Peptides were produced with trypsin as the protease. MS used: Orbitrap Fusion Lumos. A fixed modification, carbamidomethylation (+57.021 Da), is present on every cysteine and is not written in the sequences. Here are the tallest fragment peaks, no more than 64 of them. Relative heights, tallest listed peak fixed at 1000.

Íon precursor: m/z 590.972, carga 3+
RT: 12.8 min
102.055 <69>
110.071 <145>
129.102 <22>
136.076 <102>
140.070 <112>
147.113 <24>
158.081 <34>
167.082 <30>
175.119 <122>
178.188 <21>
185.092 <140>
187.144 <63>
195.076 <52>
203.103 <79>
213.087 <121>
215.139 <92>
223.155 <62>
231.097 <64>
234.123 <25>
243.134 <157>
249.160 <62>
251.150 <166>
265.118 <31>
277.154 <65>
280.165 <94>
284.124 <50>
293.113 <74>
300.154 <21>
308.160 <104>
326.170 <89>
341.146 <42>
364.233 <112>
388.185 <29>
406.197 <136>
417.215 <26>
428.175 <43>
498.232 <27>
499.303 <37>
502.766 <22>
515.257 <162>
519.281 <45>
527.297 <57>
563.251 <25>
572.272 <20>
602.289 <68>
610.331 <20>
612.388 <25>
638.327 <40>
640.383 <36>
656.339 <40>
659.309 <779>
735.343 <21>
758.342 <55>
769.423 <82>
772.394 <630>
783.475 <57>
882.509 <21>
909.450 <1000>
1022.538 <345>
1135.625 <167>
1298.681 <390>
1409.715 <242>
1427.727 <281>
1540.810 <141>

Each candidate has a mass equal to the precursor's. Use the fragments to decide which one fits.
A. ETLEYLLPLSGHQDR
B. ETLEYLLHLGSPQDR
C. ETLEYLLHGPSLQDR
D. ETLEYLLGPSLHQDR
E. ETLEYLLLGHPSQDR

B fits best. Matching the b and y ions to the spectrum gives 8 for A, 12 for B, 9 for C, 8 for D and 9 for E.

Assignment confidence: 99%
Identified fragments:
mz,ion
102.055,a1
110.071,H immonium
136.076,Y immonium
167.082,internal-SP-H2O
175.119,y1
185.092,internal-SP
187.144,internal-TL-CO
203.103,a2
213.087,b2-H2O
215.139,internal-TL
223.155,internal-LH-CO
231.097,b2
243.134,internal-LE
249.160,internal-YL-CO
251.150,internal-LH
265.118,internal-EY-CO
277.154,internal-YL
293.113,internal-EY
326.170,b3-H2O
341.146,internal-PQD
364.233,internal-LLH
388.185,internal-LEY-H2O
406.197,internal-LEY
428.175,internal-SPQD
498.232,y4-NH3
502.766,y9-H2O(2+)
515.257,y4
519.281,internal-LEYL
527.297,internal-YLLH
602.289,y5
659.309,y6
772.394,y7
909.450,y8
1022.538,y9
1135.625,y10
1298.681,y11
1409.715,y12-H2O
1427.727,y12
1540.810,y13